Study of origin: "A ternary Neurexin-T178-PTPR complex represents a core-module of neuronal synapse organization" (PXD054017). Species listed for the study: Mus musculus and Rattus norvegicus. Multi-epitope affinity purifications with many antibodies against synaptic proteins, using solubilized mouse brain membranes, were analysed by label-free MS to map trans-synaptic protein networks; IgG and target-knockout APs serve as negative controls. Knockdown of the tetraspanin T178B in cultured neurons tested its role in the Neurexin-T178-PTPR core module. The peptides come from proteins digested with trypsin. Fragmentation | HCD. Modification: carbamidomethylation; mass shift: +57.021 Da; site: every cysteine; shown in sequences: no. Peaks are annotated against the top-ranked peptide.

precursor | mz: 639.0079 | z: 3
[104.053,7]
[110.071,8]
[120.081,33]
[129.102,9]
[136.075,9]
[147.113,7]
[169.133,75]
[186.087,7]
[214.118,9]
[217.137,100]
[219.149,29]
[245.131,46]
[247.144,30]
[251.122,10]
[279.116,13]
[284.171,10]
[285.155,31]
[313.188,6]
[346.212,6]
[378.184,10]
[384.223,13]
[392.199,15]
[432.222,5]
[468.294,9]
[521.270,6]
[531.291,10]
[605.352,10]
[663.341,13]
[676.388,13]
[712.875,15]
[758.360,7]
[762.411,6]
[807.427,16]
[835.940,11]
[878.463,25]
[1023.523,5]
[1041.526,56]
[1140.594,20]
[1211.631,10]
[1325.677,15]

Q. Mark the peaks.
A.
| m/z | ion |
|---|---|
| 147.113 | y1+ |
| 284.171 | y2+ |
| 468.294 | y4+ |
| 605.352 | y5+ |
| 676.388 | y6+ |
| 807.427 | y7+ |
| 878.463 | y8+ |
| 1041.526 | y9+ |
| 521.270 | y9++ |
| 1140.594 | y10+ |
| 1211.631 | y11+ |
| 1325.677 | y12+ |
| 663.341 | y12++ |
| 712.875 | y13++ |
| 762.411 | y14++ |
| 835.940 | y15++ |
| 245.131 | b2+ |
| 392.199 | b3+ |
| 129.102 | y1-H2O+ |
| 217.137 | a2+ |
| 186.087 | NA internal |
| 214.118 | VN internal |
| 219.149 | FV-CO internal |
| 247.144 | FV internal |
| 251.122 | MF-CO internal |
| 279.116 | MF internal |
| 285.155 | VNA internal |
| 313.188 | VVN internal |
| 346.212 | FVV internal |
| 378.184 | MFV internal |
| 384.223 | VVNA internal |
| 104.053 | imm. M |
| 110.071 | imm. H |
| 120.081 | imm. F |
| 136.075 | imm. Y |

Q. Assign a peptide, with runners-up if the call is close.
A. IMFVVNAVYAMAHALHK
Posterior probability: 99%

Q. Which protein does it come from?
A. Metabotropic glutamate receptor 3 (Grm3, Q9QYS2, Mus musculus), residues 390 to 406 (shared; other genes: 1).

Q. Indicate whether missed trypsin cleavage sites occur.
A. Count: 0.

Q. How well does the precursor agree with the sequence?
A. That is an error of +0.6 ppm, since the calculated m/z is 639.0075.

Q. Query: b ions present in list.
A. b2 and b3.